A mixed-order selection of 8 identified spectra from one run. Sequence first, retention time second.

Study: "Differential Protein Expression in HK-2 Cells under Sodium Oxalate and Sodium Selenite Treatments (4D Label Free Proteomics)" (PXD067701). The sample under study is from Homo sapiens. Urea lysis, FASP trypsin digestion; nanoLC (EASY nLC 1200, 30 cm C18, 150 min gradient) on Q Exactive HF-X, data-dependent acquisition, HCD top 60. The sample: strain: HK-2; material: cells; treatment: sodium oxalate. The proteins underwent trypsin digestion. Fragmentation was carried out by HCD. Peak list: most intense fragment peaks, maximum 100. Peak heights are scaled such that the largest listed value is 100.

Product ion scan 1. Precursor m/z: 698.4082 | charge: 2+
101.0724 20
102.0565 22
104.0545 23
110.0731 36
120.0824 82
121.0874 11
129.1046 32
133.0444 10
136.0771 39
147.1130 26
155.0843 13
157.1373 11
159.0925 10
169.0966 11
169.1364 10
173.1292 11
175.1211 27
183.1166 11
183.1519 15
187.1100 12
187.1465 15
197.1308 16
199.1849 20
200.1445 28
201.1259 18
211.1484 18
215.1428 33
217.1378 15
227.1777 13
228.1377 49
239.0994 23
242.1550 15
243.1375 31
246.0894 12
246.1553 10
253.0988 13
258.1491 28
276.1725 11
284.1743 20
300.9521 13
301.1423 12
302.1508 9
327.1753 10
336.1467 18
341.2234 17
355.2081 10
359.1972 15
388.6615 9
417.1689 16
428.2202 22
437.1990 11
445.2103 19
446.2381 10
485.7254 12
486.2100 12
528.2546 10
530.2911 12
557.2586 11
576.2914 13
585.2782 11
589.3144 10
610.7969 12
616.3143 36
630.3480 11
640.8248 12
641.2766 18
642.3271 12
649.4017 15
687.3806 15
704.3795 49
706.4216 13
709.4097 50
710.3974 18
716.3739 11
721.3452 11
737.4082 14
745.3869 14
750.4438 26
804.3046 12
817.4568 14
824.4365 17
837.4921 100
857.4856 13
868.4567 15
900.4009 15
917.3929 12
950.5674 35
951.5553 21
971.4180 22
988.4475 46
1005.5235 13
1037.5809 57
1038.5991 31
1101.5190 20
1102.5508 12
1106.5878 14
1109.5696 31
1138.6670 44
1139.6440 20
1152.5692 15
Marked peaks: 175.12 [y1]; 276.17 [y2]; 649.40 [y5]; 750.44 [y6]; 837.49 [y7]; 950.57 [y8]; 1037.58 [y9]; 1138.67 [y10]; 258.15 [b3]; 359.20 [b4]; 446.24 [b5]; 428.22 [b5-H2O]; 120.08 [immonium F]; 121.09 [immonium F+i]
Assignment: SGLTSISTFLLTR
Conf.: very high, 99%
Other contenders: none in contention
tR = 117.2 min

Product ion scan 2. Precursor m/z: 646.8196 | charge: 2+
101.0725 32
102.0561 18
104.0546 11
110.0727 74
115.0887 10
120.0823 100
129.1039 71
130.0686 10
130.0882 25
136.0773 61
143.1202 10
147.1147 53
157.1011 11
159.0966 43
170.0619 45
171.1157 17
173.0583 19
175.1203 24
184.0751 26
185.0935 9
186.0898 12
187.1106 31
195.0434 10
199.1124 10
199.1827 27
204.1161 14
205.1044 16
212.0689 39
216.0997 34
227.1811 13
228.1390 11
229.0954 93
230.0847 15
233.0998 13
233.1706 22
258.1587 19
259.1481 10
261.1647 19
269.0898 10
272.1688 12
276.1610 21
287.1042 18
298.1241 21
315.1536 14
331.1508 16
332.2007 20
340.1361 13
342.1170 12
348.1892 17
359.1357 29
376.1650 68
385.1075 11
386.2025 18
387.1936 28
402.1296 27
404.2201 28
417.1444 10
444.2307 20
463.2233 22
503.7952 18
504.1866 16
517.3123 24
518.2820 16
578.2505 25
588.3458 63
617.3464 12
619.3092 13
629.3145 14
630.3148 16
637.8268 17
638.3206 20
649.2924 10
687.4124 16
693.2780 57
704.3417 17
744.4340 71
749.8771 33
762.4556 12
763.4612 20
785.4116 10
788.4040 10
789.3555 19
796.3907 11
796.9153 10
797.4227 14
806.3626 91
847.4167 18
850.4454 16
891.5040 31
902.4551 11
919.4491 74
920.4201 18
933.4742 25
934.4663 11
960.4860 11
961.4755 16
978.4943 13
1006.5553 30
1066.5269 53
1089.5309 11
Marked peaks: 147.11 [y1]; 276.16 [y2]; 404.22 [y3]; 588.35 [y5]; 687.41 [y6]; 744.43 [y7]; 891.50 [y8]; 173.06 [b2]; 287.10 [b3]; 402.13 [b4]; 129.10 [y1-H2O]; 130.09 [y1-NH3]; 387.19 [y3-NH3]; 269.09 [b3-H2O]; 385.11 [b4-NH3]; 228.14 [internal GVA]; 101.07 [immonium Q]; 102.06 [immonium E]; 120.08 [immonium F]
Assignment: DGNDFGVAIQEK
Conf.: very high, 99%
Other contenders: none in contention
tR = 31.7 min

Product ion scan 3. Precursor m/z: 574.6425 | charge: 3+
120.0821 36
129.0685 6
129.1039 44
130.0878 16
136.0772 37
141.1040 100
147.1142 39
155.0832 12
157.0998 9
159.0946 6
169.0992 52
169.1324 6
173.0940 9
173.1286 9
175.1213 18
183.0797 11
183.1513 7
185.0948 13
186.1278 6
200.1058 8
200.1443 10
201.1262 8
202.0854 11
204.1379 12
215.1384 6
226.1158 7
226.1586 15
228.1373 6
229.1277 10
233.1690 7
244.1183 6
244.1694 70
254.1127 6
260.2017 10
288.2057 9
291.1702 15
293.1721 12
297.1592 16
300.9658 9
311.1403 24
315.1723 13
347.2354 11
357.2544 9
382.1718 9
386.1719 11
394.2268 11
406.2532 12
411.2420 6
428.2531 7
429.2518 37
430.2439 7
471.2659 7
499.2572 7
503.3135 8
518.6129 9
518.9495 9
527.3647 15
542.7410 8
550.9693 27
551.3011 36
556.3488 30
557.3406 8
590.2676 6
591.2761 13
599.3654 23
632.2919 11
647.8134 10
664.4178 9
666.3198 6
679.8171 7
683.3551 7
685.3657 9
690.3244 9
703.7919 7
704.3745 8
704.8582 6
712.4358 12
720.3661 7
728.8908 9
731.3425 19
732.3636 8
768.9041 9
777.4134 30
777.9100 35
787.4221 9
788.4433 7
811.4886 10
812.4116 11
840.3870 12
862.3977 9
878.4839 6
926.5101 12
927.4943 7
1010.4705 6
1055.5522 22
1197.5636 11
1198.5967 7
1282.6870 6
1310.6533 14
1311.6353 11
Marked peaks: 147.11 [y1]; 244.17 [y2]; 357.25 [y3]; 527.36 [y5]; 664.42 [y6]; 811.49 [y7]; 406.25 [y7^2]; 926.51 [y8]; 1055.55 [y9]; 1282.69 [y11]; 685.37 [y12^2]; 728.89 [y13^2]; 777.41 [y14^2]; 169.10 [b2]; 129.10 [y1-H2O]; 130.09 [y1-NH3]; 226.16 [y2-H2O]; 720.37 [y13-NH3^2]; 768.90 [y14-NH3^2]; 731.34 [b14-NH3^2]; 141.10 [a2]; 386.17 [internal PSSN]; 499.26 [internal PSSNI]; 120.08 [immonium F]; 777.91 [y14^2+i]
Assignment: APPSSNIEDFHGLLPK
Conf.: very high, 99%
Other contenders: none in contention
tR = 58.7 min

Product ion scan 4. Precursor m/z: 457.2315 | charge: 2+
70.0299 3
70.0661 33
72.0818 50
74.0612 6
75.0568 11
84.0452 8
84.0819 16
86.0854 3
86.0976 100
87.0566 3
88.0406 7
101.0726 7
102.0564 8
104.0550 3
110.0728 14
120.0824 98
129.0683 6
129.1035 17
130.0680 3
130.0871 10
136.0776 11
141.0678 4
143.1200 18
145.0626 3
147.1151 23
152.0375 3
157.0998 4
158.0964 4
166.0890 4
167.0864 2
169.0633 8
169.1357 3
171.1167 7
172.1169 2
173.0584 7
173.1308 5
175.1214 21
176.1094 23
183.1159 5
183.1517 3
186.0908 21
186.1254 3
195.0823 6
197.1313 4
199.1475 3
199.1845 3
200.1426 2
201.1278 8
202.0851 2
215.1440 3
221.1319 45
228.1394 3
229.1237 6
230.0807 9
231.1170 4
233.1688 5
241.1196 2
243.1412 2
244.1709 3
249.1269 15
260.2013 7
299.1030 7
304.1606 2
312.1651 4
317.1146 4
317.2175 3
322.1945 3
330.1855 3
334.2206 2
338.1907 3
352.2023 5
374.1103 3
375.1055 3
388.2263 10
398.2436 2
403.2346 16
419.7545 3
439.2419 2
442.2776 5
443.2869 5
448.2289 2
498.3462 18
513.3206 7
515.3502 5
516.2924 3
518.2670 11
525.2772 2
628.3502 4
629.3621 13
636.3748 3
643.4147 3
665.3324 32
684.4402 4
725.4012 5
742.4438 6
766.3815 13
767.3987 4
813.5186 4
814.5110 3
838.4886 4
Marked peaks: 175.12 [y1]; 304.16 [y2]; 403.23 [y3]; 518.27 [y4]; 665.33 [y5]; 766.38 [y6]; 249.13 [b2]; 158.10 [y1-NH3]; 231.12 [b2-H2O]; 221.13 [a2]; 448.23 [prec-H2O^2]; 72.08 [immonium V]; 74.06 [immonium T]; 84.05 [immonium E-H2O]; 88.04 [immonium D]; 102.06 [immonium E]; 120.08 [immonium F]
Assignment: FTFDVER
Conf.: very high, 99%
Other contenders: none in contention
tR = 36.1 min

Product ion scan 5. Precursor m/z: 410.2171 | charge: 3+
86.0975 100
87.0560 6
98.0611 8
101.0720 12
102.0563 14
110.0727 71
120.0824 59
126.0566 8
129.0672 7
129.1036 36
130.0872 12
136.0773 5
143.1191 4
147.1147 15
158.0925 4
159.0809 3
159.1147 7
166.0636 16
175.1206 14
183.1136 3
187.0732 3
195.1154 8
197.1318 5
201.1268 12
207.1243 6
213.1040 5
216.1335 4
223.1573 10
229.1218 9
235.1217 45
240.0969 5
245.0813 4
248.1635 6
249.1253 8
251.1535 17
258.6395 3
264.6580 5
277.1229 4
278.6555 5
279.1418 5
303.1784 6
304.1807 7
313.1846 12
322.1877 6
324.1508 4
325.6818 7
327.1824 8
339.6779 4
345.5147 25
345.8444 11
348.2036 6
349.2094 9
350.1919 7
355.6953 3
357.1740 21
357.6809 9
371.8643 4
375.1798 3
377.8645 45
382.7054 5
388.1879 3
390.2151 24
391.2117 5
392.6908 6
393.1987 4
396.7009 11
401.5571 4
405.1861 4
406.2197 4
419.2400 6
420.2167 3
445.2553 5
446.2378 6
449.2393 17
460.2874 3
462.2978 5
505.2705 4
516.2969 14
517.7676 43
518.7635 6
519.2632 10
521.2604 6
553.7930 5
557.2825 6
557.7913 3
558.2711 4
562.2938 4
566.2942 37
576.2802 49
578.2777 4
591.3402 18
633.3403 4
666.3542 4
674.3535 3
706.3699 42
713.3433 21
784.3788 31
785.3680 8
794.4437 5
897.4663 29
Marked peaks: 175.12 [y1]; 303.18 [y3]; 390.22 [y4]; 519.26 [y5]; 576.28 [y6]; 713.34 [y7]; 357.17 [y7^2]; 784.38 [y8]; 392.69 [y8^2]; 897.47 [y9]; 449.24 [y9^2]; 517.77 [y10^2]; 345.51 [y10^3]; 566.29 [y11^2]; 377.86 [y11^3]; 195.12 [b2]; 445.26 [b4]; 516.30 [b5]; 327.18 [b6^2]; 355.70 [b7^2]; 420.22 [b8^2]; 158.09 [y1-NH3]; 558.27 [y6-H2O]; 557.28 [y11-H2O^2]; 518.76 [b11-H2O^2]; 304.18 [a3]; 101.07 [internal GA-CO]; 129.07 [internal GA]; 187.07 [internal GE]; 223.16 [internal HL-CO]; 235.12 [internal PH]; 251.15 [internal HL]; 86.10 [immonium L/I]; 102.06 [immonium E]; 110.07 [immonium H]
Assignment: PPHLAHGESGAR
Conf.: very high, 99%
Other contenders: none in contention
tR = 17.2 min

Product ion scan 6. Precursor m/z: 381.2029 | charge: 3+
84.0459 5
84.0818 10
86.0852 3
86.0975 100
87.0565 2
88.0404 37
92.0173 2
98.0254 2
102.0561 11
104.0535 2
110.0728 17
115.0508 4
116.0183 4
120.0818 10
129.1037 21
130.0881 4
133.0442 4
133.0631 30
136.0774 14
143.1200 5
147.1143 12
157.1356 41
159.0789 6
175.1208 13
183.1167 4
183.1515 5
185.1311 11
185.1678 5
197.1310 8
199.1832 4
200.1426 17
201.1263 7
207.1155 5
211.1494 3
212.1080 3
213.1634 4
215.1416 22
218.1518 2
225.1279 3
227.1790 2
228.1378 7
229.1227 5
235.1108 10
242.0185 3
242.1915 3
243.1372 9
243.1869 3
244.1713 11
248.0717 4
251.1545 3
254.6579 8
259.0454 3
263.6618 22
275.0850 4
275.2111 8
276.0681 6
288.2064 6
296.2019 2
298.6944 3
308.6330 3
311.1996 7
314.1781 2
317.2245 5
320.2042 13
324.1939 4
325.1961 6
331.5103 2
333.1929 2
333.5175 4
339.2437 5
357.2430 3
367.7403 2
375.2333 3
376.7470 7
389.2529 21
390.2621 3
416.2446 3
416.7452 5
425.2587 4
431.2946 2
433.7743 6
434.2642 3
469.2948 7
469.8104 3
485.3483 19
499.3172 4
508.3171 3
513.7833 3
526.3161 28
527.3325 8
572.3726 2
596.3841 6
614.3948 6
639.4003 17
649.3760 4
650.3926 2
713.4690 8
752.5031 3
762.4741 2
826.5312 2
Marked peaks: 175.12 [y1]; 288.21 [y2]; 389.25 [y3]; 526.32 [y4]; 263.66 [y4^2]; 639.40 [y5]; 320.20 [y5^2]; 376.75 [y6^2]; 513.78 [y8^2]; 276.07 [b2]; 254.66 [y4-H2O^2]; 311.20 [y5-H2O^2]; 367.74 [y6-H2O^2]; 425.26 [y7-NH3^2]; 88.04 [a1]; 248.07 [a2]; 86.10 [immonium L/I]; 87.06 [immonium N]; 110.07 [immonium H]; 133.04 [immonium C(cam)]
Assignment: DC[Carbamidomethyl]NLLHTLR
Conf.: very high, 99%
Other contenders: none in contention
tR = 30.4 min

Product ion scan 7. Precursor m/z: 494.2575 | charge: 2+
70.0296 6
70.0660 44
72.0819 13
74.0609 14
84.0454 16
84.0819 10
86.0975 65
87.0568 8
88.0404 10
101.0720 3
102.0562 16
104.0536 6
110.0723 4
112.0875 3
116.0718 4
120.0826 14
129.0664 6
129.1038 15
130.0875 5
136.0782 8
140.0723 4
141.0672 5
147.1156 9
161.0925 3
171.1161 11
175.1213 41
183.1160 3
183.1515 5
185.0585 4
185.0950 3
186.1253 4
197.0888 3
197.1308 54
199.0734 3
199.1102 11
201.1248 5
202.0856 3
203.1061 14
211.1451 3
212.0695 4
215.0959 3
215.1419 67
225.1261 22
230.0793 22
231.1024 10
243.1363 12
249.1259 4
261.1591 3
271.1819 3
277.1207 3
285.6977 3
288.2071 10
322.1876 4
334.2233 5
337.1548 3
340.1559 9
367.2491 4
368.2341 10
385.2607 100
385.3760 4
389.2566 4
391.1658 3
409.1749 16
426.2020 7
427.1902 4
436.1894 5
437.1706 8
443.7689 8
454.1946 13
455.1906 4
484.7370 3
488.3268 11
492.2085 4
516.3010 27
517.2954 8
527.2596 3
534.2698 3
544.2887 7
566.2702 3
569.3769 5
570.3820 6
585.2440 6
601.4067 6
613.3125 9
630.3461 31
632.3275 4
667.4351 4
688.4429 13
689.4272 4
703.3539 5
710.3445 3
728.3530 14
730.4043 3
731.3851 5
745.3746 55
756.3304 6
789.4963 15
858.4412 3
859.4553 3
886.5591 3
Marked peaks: 175.12 [y1]; 288.21 [y2]; 385.26 [y3]; 516.30 [y4]; 630.35 [y5]; 745.37 [y6]; 243.14 [b2]; 271.18 [y2-NH3]; 367.25 [y3-H2O]; 368.23 [y3-NH3]; 613.31 [y5-NH3]; 728.35 [y6-NH3]; 225.13 [b2-H2O]; 340.16 [b3-H2O]; 454.19 [b4-H2O]; 585.24 [b5-H2O]; 102.06 [a1]; 215.14 [a2]; 183.15 [internal PL-CO]; 202.09 [internal DN-CO]; 211.15 [internal PL]; 230.08 [internal DN]; 70.07 [immonium P]; 84.05 [immonium E-H2O]; 86.10 [immonium L/I]; 87.06 [immonium N]; 88.04 [immonium D]; 104.05 [immonium M]; 112.09 [immonium R-NH3]
Assignment: ELDNMPLR
Conf.: very high, 99%
Other contenders: none in contention
tR = 27.3 min

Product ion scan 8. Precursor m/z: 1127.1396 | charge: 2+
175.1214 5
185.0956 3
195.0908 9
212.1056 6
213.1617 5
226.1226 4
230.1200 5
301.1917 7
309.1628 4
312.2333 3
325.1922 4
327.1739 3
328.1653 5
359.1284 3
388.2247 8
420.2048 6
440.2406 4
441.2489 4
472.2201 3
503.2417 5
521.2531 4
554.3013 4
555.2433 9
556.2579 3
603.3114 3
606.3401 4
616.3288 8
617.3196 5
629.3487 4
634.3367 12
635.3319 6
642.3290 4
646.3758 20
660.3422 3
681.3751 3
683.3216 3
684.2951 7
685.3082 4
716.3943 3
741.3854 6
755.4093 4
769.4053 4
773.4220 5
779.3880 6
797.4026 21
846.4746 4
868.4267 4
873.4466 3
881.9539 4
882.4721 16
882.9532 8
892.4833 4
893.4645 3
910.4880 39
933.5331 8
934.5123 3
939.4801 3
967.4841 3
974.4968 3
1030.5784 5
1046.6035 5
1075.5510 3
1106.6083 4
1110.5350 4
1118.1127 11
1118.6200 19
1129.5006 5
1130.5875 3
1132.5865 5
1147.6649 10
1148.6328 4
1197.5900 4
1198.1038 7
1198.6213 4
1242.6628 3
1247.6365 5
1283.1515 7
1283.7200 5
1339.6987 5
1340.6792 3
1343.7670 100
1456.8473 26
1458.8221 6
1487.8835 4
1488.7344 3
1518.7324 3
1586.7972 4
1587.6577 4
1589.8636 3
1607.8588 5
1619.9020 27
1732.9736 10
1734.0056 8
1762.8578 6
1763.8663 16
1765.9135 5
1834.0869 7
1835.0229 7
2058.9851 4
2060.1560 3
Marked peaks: 175.12 [y1]; 646.38 [y5]; 846.47 [y7]; 933.53 [y8]; 1046.60 [y9]; 1147.66 [y10]; 1343.77 [y12]; 1456.85 [y13]; 1619.90 [y14]; 1732.97 [y15]; 1834.09 [y16]; 195.09 [b2]; 420.20 [b4]; 521.25 [b5]; 634.34 [b6]; 797.40 [b7]; 910.49 [b8]; 1106.61 [b10]; 1607.86 [b15]; 629.35 [y5-NH3]; 503.24 [b5-H2O]; 616.33 [b6-H2O]; 617.32 [b6-NH3]; 779.39 [b7-H2O]; 892.48 [b8-H2O]; 893.46 [b8-NH3]; 1589.86 [b15-H2O]; 606.34 [a6]; 769.41 [a7]; 1118.11 [prec-H2O^2]; 1118.62 [prec-NH3^2]; 226.12 [internal PQ]
Assignment: HGPQTLYLPVTLSSIPVFQR
Conf.: very high, 99%
Other contenders: none in contention
tR = 136.6 min